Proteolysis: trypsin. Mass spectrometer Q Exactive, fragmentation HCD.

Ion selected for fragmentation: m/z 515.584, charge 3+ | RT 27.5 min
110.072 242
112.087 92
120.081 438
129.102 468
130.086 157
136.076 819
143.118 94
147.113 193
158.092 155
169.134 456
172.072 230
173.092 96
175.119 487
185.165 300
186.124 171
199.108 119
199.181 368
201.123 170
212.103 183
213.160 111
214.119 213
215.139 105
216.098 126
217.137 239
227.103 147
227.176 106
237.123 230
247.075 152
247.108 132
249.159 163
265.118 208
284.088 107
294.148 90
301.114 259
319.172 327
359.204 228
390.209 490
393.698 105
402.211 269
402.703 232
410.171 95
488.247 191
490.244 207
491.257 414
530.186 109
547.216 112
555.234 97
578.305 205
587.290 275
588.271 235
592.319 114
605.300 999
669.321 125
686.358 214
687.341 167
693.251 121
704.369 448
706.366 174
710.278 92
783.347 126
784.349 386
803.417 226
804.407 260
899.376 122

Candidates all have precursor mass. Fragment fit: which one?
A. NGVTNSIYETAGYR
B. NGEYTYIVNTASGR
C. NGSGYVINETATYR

Answer: B

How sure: 99%
Assigned peaks: 112.087 = imm. R-NH3, 136.076 = imm. Y, 158.092 = y1-NH3, 172.072 = b2, 173.092 = int(TA), 175.119 = y1, 185.165 = int(IV-CO), 186.124 = int(VN-CO), 213.160 = int(IV), 214.119 = int(VN), 216.098 = int(NT), 237.123 = int(YT-CO), 247.108 = int(YT-H2O), 265.118 = int(YT), 284.088 = b3-NH3, 294.148 = y6-H2O²⁺, 301.114 = b3, 319.172 = y3, 390.209 = y4, 491.257 = y5, 547.216 = b5-H2O, 587.290 = y6-H2O, 588.271 = y6-NH3, 605.300 = y6, 686.358 = y7-H2O, 687.341 = y12²⁺, 704.369 = y7, 710.278 = b6-H2O